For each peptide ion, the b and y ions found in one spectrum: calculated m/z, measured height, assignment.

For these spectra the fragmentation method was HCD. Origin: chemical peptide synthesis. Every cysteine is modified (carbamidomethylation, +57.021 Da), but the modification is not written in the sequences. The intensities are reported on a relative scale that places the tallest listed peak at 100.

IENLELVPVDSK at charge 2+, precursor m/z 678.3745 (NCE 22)
234.145 8 y2+
243.134 33 b2+
349.172 6 y3+
357.177 34 b3+
448.240 1 y4+
470.261 21 b4+
545.293 100 y5+
557.311 9 y10++
599.304 18 b5+
621.832 3 y11++
644.361 31 y6+
712.388 13 b6+
757.445 30 y7+
811.456 17 b7+
886.488 34 y8+
999.572 8 y9+
1113.615 19 y10+
1242.658 2 y11+

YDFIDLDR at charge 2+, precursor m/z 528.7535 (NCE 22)
175.119 5 y1+
279.098 91 b2+
290.146 6 y2+
389.708 24 y6++
403.230 13 y3+
426.166 43 b3+
518.257 94 y4+
539.250 8 b4+
631.341 59 y5+
654.277 4 b5+
778.409 100 y6+
893.436 31 y7+

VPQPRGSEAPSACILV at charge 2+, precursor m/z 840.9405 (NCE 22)
197.128 1 b2+
231.170 9 y2+
325.187 4 b3+
344.254 3 y3+
504.285 5 y4+
575.322 1 y5+
589.302 3 b12++
669.317 54 b13++
678.851 1 y13++
725.859 100 b14++
742.880 3 y14++
759.407 11 y7+
782.401 86 b15++
791.406 11 y15++
830.444 3 y8+
851.437 4 b8+
922.474 14 b9+
1106.559 2 b11+
1177.596 6 b12+
1337.627 4 b13+
1356.694 3 y13+
1450.711 4 b14+

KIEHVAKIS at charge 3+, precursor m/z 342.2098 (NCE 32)
106.050 45 y1+
110.071 100 imm(H)
219.134 20 y2+
242.186 4 b2+
254.648 4 b4++
327.700 35 y6++
339.700 10 b6++
347.229 16 y3+
371.229 4 b3+
392.222 8 y7++
418.266 37 y4+
448.764 8 y8++
508.288 24 b4+
517.334 14 y5+
607.356 2 b5+
654.393 10 y6+
678.393 16 b6+
783.436 2 y7+

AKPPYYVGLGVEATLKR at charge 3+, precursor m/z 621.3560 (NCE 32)
175.119 11 y1+
200.139 15 b2+
259.176 3 y4++
294.695 8 y5++
297.192 1 b3+
303.214 4 y2+
359.216 9 y6++
408.751 4 y7++
416.298 7 y3+
437.261 9 y8++
493.803 1 y9++
517.346 16 y4+
522.314 4 y10++
557.308 2 b5+
571.848 3 y11++
588.383 28 y5+
653.380 5 y12++
717.425 41 y6+
720.372 2 b6+
734.912 7 y13++
783.438 22 y14++
816.494 5 y7+
819.440 4 b7+
831.964 100 y15++
873.515 21 y8+
876.461 3 b8+
986.599 3 y9+
1043.621 14 y10+
1046.567 4 b10+
1142.689 5 y11+
1145.635 1 b11+
1305.753 3 y12+
1468.816 1 y13+

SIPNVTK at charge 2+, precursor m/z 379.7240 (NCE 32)
147.113 20 y1+
201.123 22 b2+
248.160 29 y2+
279.666 28 y5++
347.229 25 y3+
412.219 19 b4+
461.272 27 y4+
558.325 100 y5+